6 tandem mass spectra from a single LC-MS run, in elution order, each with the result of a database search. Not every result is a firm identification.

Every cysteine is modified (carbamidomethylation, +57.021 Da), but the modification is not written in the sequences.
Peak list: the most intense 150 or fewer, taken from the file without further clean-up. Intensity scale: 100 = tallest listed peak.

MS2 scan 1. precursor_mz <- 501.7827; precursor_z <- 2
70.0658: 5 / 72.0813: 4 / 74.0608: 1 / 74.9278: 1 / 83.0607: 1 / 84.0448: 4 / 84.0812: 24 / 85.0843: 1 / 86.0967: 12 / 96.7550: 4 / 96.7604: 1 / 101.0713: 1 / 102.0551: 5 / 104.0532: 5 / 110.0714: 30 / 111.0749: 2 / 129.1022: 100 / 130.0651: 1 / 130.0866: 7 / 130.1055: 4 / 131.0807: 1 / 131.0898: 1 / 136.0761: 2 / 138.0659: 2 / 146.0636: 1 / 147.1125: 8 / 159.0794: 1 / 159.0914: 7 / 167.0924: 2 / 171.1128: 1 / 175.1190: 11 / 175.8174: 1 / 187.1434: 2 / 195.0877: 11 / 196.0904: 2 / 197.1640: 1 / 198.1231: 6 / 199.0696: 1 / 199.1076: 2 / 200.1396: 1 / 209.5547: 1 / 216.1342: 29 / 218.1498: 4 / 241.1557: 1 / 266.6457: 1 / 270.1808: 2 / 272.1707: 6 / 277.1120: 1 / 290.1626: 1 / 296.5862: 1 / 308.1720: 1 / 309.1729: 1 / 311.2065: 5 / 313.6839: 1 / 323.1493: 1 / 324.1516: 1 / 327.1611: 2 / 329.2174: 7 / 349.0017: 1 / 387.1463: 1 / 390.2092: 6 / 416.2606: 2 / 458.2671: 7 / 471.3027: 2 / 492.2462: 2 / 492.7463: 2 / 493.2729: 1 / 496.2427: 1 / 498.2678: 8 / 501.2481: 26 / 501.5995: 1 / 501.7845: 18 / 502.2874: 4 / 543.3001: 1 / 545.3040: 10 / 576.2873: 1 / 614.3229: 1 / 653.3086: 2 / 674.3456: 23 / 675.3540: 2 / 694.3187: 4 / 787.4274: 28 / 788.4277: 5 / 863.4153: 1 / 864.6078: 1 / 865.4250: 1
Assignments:
| m/z | ion |
|---|---|
| 175.1190 | y1 |
| 545.3040 | y5 |
| 674.3456 | y6 |
| 787.4274 | y7 |
| 216.1342 | b2 |
| 329.2174 | b3 |
| 198.1231 | b2-H2O |
| 199.1076 | b2-NH3 |
| 311.2065 | b3-H2O |
| 493.2729 | precursor-NH3^2 |
| 501.7845 | precursor^2 |
| 84.0448 | immonium E-H2O |
| 84.0812 | immonium K-NH3 |
| 86.0967 | immonium L/I |
| 102.0551 | immonium E |
| 85.0843 | immonium K-NH3 iso1 |
| 502.2874 | precursor^2 iso1 |
| 675.3540 | y6 iso1 |
| 788.4277 | y7 iso1 |
What it could be:
1. KSLELGAER (very low)

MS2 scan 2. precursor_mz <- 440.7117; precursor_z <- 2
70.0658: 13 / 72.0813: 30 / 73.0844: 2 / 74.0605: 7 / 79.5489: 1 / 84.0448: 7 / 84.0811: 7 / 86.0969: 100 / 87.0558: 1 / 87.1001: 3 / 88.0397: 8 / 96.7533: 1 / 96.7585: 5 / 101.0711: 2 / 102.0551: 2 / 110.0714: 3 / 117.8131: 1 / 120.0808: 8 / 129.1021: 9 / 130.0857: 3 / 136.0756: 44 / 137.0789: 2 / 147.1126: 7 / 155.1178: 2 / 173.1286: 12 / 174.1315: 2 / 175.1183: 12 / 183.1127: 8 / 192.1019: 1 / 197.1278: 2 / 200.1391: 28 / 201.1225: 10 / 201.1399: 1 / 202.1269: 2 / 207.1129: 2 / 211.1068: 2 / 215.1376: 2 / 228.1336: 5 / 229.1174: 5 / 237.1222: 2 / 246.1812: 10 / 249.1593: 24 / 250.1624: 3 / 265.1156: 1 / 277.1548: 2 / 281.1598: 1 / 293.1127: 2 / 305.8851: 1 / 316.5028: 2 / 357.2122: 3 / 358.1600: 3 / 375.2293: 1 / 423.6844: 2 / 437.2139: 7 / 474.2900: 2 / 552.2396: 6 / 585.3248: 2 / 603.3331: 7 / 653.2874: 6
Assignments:
| m/z | ion |
|---|---|
| 175.1183 | y1 |
| 437.2139 | y3 |
| 552.2396 | y4 |
| 653.2874 | y5 |
| 228.1336 | b2 |
| 211.1068 | b2-NH3 |
| 87.0558 | a1 |
| 200.1391 | a2 |
| 197.1278 | internal-LT-H2O |
| 215.1376 | internal-LT |
| 74.0605 | immonium T |
| 86.0969 | immonium L/I |
| 88.0397 | immonium D |
| 120.0808 | immonium F |
| 87.1001 | immonium L/I iso1 |
What it could be:
1. NLTDFDR (very low)

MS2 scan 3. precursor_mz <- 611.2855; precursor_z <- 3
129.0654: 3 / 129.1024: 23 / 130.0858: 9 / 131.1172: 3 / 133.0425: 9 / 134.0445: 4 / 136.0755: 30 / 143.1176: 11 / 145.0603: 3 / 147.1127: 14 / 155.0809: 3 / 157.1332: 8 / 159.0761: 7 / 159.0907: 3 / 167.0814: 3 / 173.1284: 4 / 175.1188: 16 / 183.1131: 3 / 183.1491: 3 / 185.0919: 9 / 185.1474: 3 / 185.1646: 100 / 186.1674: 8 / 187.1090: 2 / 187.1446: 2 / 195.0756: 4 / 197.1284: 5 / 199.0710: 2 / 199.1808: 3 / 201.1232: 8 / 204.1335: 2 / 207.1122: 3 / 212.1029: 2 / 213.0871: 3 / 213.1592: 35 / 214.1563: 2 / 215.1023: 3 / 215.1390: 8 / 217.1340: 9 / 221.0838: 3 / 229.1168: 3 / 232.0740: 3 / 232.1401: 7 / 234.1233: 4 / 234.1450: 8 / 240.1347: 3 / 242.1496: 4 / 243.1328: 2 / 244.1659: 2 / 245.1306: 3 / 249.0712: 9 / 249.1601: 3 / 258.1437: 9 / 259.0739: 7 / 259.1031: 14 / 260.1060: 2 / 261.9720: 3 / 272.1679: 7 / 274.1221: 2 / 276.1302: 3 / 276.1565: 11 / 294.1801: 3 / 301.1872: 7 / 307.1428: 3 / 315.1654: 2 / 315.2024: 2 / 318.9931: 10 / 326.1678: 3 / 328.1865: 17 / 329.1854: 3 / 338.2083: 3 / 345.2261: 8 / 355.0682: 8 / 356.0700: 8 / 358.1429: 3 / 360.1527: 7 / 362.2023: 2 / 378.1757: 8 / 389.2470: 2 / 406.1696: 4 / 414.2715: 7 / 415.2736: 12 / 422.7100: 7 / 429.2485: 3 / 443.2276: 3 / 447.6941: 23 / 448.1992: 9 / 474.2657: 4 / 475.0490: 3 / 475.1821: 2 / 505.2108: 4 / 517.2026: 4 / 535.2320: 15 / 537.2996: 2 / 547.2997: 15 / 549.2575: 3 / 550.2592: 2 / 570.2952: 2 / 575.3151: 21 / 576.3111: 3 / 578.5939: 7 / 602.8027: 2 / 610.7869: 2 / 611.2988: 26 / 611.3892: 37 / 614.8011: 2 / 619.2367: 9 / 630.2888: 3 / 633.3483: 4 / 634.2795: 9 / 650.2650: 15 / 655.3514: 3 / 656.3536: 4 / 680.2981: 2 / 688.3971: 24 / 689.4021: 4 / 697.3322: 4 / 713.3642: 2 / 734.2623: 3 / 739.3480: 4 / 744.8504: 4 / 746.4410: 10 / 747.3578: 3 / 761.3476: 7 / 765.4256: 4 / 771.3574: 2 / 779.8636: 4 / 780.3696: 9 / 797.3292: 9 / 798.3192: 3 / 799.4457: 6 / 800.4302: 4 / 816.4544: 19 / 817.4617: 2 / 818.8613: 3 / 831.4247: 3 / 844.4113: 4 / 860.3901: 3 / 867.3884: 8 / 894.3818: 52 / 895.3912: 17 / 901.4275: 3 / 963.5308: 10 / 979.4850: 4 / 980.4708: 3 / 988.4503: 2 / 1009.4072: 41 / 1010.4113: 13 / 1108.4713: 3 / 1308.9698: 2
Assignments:
| m/z | ion |
|---|---|
| 175.1188 | y1 |
| 634.2795 | y5 |
| 747.3578 | y6 |
| 844.4113 | y7 |
| 422.7100 | y7^2 |
| 901.4275 | y8 |
| 242.1496 | b2 |
| 988.4503 | b9 |
| 338.2083 | b3-NH3 |
| 537.2996 | b5-H2O |
| 697.3322 | b6-H2O |
| 214.1563 | a2 |
| 133.0425 | immonium C(cam) |
What it could be:
1. QLLAECESGPLDNTER (low)

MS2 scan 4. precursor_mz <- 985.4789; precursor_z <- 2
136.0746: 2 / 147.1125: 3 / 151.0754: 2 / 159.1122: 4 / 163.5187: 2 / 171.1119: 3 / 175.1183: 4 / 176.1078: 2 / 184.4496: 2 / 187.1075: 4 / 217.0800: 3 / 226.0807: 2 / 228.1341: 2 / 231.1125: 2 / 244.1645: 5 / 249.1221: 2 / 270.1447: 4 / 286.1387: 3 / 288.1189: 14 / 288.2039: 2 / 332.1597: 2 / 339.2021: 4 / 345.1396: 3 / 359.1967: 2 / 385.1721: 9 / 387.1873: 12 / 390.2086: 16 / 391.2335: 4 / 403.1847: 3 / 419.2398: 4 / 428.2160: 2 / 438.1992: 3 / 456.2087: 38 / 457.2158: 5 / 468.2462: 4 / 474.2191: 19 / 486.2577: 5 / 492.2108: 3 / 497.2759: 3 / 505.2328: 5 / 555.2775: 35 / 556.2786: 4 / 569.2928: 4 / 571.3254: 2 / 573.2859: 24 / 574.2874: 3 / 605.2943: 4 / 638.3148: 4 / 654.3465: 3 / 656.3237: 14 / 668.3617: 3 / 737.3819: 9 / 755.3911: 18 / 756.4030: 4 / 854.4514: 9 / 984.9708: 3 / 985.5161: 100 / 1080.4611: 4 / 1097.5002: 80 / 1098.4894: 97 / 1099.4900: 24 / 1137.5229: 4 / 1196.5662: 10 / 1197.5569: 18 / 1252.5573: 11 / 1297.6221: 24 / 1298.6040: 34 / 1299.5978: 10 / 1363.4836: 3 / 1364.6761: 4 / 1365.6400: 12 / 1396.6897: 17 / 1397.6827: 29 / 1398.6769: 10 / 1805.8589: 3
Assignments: nothing assigned
What it could be: not identified

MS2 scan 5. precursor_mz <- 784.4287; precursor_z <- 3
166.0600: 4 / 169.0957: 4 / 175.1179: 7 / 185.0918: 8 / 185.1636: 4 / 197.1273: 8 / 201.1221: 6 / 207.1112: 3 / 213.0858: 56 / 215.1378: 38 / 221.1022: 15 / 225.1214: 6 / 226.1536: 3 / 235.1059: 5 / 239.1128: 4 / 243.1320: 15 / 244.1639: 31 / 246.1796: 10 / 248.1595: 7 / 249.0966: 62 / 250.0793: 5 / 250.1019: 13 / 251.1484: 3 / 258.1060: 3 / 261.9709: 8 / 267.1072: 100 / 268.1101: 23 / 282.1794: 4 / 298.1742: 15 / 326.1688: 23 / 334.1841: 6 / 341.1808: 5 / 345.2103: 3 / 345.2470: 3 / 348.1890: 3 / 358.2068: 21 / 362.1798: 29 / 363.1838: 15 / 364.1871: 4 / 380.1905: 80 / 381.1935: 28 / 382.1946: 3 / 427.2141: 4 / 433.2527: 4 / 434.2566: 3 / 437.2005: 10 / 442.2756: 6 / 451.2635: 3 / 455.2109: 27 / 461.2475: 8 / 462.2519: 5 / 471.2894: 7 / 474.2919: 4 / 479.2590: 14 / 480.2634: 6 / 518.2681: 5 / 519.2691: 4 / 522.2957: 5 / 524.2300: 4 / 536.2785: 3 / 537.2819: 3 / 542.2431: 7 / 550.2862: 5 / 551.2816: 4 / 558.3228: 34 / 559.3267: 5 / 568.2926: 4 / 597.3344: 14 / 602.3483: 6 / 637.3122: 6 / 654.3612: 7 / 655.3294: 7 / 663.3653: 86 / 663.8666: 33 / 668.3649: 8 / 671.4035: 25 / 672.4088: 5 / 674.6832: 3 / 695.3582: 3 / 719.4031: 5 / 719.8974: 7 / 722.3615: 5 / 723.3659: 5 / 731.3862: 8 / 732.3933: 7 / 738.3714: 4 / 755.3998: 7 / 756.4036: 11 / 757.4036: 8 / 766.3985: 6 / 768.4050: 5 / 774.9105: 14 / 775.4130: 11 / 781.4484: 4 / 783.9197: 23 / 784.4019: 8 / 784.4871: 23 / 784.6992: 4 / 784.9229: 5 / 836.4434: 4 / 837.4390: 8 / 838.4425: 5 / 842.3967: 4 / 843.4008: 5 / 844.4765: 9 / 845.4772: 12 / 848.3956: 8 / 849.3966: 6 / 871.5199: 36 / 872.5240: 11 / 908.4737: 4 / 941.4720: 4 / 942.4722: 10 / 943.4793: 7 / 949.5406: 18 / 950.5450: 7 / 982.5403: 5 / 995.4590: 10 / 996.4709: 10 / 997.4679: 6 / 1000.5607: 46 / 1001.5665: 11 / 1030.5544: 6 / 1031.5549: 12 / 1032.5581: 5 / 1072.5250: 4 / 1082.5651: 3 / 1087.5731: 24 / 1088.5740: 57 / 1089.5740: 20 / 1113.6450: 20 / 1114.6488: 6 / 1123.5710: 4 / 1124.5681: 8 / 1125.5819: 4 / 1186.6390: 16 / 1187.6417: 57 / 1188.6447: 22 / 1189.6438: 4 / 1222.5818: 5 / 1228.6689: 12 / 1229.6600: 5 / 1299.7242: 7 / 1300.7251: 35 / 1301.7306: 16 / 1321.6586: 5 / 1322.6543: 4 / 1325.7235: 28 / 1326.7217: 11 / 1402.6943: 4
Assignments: nothing assigned
What it could be: unidentified
Several fragments fit a peptide of similar m/z: EHIVGWLEQEVVK, charge 2, m/z 783.42; its peaks: y2 246.1796, b2 267.1072, y3 345.2470, b3 380.1905, y4 474.2919, b4 479.2590, y5 602.3483, b6 722.3615, y7 844.4765, y8 1030.5544, y9 1087.5731, y10 1186.6390, y11 1299.7242

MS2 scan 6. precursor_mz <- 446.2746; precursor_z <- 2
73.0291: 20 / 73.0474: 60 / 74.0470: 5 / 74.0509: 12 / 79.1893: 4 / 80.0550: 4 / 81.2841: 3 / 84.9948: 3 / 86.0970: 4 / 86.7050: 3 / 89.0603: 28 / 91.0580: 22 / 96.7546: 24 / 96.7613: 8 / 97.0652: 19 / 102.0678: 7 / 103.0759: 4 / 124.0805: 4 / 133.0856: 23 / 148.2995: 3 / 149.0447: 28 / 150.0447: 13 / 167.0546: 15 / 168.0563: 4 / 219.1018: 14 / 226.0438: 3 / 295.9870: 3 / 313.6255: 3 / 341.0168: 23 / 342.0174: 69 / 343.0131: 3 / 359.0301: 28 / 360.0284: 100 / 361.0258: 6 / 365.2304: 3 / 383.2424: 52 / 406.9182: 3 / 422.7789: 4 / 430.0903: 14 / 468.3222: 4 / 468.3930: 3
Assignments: nothing assigned
What it could be: unknown

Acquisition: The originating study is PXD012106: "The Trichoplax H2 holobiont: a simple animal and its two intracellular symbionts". Sampled organism(s): Trichoplax sp. H2. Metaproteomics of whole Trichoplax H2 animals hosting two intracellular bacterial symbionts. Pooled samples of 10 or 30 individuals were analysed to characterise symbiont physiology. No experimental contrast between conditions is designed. Sample conditions: material: whole animals. Protease for the digest: trypsin. Mass spectrometer Q Exactive, fragmentation HCD.